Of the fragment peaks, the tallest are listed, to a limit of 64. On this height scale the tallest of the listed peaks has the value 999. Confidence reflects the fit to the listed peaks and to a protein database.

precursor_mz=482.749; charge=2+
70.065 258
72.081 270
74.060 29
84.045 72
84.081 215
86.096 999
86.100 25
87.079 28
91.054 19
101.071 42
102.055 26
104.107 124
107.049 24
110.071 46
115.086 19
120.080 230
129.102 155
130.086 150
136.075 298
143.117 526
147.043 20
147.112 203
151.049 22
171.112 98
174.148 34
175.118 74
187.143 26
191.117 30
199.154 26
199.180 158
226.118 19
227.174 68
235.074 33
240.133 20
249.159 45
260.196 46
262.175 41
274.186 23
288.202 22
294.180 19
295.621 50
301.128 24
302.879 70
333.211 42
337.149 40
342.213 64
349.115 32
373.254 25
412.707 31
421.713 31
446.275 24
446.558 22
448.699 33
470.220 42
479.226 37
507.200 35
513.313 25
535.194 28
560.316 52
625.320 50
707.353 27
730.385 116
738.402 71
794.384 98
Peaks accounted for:
147.112: y1 +K
260.196: y2 +L
446.275: y3 +W
560.316: y4 +N
707.353: y5 +M(ox)
794.384: y6 +S
171.112: b2 +GL
129.102: y1-H2O
130.086: y1-NH3
730.385: y6-CH4SO
240.133: b3-H2O
143.117: a2
349.115: internal-SM(ox)N
535.194: internal-SM(ox)NW
84.081: K-NH3 immonium
86.096: L/I immonium
Top hit: GLSM(ox)NWLK
Estimated confidence: 99%
Modifications: oxidation on M4
Formula: C43H69N11O12S
Theoretical neutral mass: 963.4848 Da
Protein: Mitochondrial coenzyme A transporter SLC25A42 (Slc25a42, Q8R0Y8)
Position in protein: 287-294
Organism: Mus musculus
Precursor neutral mass: 963.483 Da
Residues whose order the peaks leave open: G1-L2

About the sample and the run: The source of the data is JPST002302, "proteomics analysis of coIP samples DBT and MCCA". Sample: Mus musculus. Experimental condition: treatment: anti-DBT antibody pull-down. The proteins underwent trypsin digestion. Instrument and fragmentation method: Q Exactive, HCD.